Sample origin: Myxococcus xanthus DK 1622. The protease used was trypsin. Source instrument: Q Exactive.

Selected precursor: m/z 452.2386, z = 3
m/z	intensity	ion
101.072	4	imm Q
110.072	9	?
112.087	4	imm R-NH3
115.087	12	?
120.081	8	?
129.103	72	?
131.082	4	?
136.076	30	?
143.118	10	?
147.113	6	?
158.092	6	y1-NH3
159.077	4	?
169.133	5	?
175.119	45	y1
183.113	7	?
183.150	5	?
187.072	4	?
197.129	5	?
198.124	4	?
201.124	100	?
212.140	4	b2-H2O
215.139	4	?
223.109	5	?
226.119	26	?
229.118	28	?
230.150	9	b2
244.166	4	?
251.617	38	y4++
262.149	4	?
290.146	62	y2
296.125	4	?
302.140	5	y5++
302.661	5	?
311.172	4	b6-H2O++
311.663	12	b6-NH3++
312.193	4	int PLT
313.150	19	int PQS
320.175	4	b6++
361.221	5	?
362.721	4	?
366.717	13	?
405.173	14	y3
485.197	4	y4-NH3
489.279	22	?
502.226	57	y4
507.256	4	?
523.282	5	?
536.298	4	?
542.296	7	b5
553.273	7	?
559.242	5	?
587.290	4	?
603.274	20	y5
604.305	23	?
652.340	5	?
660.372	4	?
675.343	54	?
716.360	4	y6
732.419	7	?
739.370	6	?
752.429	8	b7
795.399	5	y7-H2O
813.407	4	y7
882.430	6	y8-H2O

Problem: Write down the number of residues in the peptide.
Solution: Number of residues: 12.

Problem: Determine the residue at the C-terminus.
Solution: R (arginine).

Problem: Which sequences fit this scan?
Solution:
- TKPQSPLTPDDR: 98%